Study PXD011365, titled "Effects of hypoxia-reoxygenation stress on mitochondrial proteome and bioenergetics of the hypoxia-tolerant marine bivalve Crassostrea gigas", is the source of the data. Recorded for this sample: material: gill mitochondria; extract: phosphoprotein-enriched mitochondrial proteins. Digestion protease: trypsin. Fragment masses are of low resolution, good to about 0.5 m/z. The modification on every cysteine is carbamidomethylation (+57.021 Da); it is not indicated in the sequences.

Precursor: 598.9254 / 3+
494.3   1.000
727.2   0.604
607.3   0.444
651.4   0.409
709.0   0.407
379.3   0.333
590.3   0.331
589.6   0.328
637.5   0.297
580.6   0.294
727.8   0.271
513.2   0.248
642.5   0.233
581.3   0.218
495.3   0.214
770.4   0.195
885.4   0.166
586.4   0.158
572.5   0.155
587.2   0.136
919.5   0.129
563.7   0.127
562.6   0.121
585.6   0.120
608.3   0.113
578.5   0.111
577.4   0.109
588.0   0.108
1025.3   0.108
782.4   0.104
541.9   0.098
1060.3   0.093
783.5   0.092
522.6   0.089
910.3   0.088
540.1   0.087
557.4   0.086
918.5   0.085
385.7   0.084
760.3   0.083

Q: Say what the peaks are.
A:
- 379.3: y3 +FGR
- 494.3: y4 +D
- 607.3: y5 +L
- 770.4: y6 +Y
- 385.7: y6++
- 885.4: y7 +D
- 760.3: y12++
- 910.3: b7
- 1025.3: b8 +D
- 513.2: b8++
- 651.4: b10++ +YL
- 709.0: b11++ +D
- 782.4: b12++ +F
- 590.3: y5-NH3
- 642.5: b10-H2O++
- 495.3: y4 iso1
- 608.3: y5 iso1

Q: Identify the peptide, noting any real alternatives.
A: FKDECTEDYLDFGR (high)

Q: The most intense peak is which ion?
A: The peak at m/z 494.3 comes from y4, that is, the last 4 residues (DFGR), charge 1+.

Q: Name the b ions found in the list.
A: b7, b8, b10, b11 and b12.

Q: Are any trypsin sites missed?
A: The sequence shows 1: after K2.